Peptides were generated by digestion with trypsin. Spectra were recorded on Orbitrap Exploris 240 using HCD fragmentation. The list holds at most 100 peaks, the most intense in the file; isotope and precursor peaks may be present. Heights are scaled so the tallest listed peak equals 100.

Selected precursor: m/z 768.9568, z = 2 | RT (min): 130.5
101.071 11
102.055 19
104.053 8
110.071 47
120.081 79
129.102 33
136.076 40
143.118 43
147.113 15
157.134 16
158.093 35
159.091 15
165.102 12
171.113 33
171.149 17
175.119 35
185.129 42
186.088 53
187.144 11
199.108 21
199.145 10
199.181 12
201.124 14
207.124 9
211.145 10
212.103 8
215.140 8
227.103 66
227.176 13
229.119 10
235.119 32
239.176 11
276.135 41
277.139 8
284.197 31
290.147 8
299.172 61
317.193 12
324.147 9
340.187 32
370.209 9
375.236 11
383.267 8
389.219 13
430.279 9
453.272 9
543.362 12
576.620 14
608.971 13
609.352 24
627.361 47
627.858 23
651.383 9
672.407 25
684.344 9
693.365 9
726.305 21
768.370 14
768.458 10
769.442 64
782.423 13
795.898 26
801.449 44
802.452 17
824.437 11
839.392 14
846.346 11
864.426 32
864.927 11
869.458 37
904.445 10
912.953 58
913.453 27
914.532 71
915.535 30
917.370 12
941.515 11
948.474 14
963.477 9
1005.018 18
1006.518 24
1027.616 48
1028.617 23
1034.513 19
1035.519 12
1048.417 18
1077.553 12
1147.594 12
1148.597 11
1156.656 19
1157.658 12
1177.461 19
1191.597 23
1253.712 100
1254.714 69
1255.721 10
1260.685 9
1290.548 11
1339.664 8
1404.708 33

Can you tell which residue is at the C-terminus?
It is arginine (R).

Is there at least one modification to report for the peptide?
Modifications to report: none.

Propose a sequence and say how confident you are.
GILPEILEELLAAR, 99%

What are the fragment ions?
1253.712 [y11] | 914.532 [y8] | 1254.714 [y11 M+1] | 1027.616 [y9] | 627.361 [y11(2+)] | 801.449 [y7] | 143.118 [a2] | 158.093 [y1-17] | 175.119 [y1] | 171.113 [b2] | 340.187 [internal LPE] | 284.197 [b3] | 915.535 [y8 M+1] | 672.407 [y6] | 627.858 [y11(2+) M+1] | 1028.617 [y9 M+1] | 1156.656 [y10] | 102.055 [immonium E] | 802.452 [y7 M+1] | 1157.658 [y10 M+1] | 317.193 [y3] | 543.362 [y5] | 1255.721 [y11 M+2] | 453.272 [internal ILPE] | 430.279 [y4]

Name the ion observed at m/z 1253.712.
mz=1253.712; ion=y11; description=the last 11 residues (PEILEELLAAR), charge 1+

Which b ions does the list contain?
b2 and b3.

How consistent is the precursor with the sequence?
A theoretical m/z of 768.9534 puts the error at +4.4 ppm.

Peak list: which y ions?
y1, y3, y4, y5, y6, y7, y8, y9, y10 and y11.